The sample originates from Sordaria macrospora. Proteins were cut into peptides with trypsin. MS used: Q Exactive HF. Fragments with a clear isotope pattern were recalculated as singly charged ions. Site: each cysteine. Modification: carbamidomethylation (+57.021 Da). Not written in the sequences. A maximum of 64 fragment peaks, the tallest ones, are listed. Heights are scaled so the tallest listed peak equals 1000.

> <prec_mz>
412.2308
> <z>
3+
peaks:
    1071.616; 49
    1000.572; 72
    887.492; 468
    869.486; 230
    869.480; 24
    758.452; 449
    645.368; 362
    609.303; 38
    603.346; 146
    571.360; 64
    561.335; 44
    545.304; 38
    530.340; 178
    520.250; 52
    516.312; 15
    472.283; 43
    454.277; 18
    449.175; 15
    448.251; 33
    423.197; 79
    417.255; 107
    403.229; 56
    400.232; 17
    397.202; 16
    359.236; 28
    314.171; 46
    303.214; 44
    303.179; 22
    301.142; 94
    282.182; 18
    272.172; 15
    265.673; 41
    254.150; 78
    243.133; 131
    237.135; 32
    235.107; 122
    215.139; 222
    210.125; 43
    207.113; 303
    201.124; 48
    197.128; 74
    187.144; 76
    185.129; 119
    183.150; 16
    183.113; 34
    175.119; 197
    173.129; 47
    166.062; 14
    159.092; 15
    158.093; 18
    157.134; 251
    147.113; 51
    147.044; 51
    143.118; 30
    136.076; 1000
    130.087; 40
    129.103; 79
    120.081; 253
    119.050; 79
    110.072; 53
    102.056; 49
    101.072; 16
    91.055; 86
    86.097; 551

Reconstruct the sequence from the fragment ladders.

The precursor's neutral mass is 1233.671 Da, given m/z 412.2308 and charge 3+.

Beginning at water plus a proton (19.018), read the y ions from the C-terminus:
y1 175.119: +156.101 = R
y2 303.214: +128.095 = K
y3 417.255: +114.041 = N
y4 530.340: +113.085 = L/I
y5 645.368: +115.028 = D
y6 758.452: +113.084 = L/I
y7 887.492: +129.040 = E
y8 1000.572: +113.080 = L/I
y9 1071.616: +71.044 = A
Mass difference, last y ion to MH+: 163.06 = Y

It matches YAIEIDLNKR, which is 1233.672 Da by calculation. The mass differences alone cannot distinguish L from I.

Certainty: confident
Fragment annotation: 86.10 is immonium L/I | 102.06 is immonium E | 136.08 is immonium Y | 157.13 is internal AI-CO | 158.09 is y1-NH3 | 175.12 is y1 | 185.13 is internal AI | 207.11 is a2 | 215.14 is internal IE-CO | 235.11 is b2 | 243.13 is internal IE | 265.67 is y4^2 | 303.21 is y2 | 314.17 is internal AIE | 400.23 is y3-NH3 | 417.26 is y3 | 530.34 is y4 | 645.37 is y5 | 758.45 is y6 | 869.49 is y7-H2O | 887.49 is y7 | 1000.57 is y8 | 1071.62 is y9